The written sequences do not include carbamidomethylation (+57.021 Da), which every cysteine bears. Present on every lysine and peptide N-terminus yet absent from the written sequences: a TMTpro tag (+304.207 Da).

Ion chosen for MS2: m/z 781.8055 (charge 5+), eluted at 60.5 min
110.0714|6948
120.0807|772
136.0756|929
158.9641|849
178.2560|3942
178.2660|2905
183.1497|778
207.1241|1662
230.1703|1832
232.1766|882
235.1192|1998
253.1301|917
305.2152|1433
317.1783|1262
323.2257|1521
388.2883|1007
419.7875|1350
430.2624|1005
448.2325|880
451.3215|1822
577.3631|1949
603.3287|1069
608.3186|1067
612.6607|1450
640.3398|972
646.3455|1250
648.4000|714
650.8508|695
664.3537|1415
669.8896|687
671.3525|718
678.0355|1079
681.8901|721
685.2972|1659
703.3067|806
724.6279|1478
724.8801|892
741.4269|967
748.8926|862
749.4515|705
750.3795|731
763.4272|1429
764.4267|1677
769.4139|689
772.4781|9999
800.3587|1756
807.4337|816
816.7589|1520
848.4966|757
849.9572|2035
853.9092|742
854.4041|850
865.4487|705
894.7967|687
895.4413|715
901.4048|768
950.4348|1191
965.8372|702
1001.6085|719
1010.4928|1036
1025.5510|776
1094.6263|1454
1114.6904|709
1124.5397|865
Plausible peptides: {"TKPFAW[Oxidation]GDGNHTLFHNPHVNPLPTGYEHP": "more likely than not"}
Assigned peaks:
253.1301 y2
703.3067 y6
800.3587 y7
1010.4928 y9
1124.5397 y10
419.7875 b2++
577.3631 b5++
764.4267 b8++
849.9572 b10++
612.6607 b11+++
646.3455 b12+++
1025.5510 b13++
816.7589 b16+++
894.7967 b18+++
965.8372 b20+++
235.1192 y2-H2O
685.2972 y6-H2O
895.4413 y8-H2O
669.8896 b6-NH3++
448.2325 internal NPHV
110.0714 Imm-H
120.0807 Imm-F
136.0756 Imm-Y
305.2152 whole tag

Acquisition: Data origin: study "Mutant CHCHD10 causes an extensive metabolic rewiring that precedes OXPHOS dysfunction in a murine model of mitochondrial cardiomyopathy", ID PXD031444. The sample derives from Mus musculus. Sample details: material: heart. Protease: trypsin. The fragmentation method was HCD, and the measurements were made on Orbitrap Fusion Lumos.